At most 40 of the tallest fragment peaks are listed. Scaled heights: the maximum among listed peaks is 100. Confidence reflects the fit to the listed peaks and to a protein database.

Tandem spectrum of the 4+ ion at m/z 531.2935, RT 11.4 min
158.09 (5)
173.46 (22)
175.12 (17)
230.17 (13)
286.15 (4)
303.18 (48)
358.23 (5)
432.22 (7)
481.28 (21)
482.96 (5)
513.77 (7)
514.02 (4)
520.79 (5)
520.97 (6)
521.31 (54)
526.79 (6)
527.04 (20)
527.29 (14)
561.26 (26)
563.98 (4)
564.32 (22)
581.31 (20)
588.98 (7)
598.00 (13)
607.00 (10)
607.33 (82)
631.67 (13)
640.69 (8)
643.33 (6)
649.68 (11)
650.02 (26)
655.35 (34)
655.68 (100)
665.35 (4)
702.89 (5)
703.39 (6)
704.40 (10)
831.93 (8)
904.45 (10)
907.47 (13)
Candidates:
* [+229.1629]-QMK[+229.1629]DK[+229.1629]QDEEQR (prob. 0.99)
Chemical formula: C80[13C]12H155N22[15N]3O29S
Monoisotopic mass: 2121.1457 Da
Bond coverage: 7 of 10
From protein: Calreticulin (CALR, P27797)
Location: 356-366
Residues the ladder does not order: M2-D4, K5-Q6
Peaks accounted for:
175.12  y1+ +R
303.18  y2+ +Q
432.22  y3+ +E
561.26  y4+ +E
581.31  y7++ +K[+229.1629]QD
588.98  y10+++ +MK[+229.1629]D
358.23  b1+ +[+229.1629]-Q
481.28  b4++ +MK[+229.1629]D
482.96  b6+++ +K[+229.1629]Q
521.31  b7+++ +D
564.32  b8+++ +E
607.33  b9+++ +E
650.02  b10+++ +Q
158.09  y1-NH3+
286.15  y2-NH3+
526.79  prec-H2O++++
527.04  prec-NH3++++
230.17  intact tag
527.29  prec-NH3++++ M+1

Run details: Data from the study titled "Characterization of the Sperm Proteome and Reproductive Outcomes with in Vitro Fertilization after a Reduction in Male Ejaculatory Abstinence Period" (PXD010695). The sample comes from Homo sapiens. Sample details: material: sperm from semen; clinical group: normal. Proteolysis was carried out with trypsin. Fragment spectra were generated by HCD and measured on Orbitrap Fusion.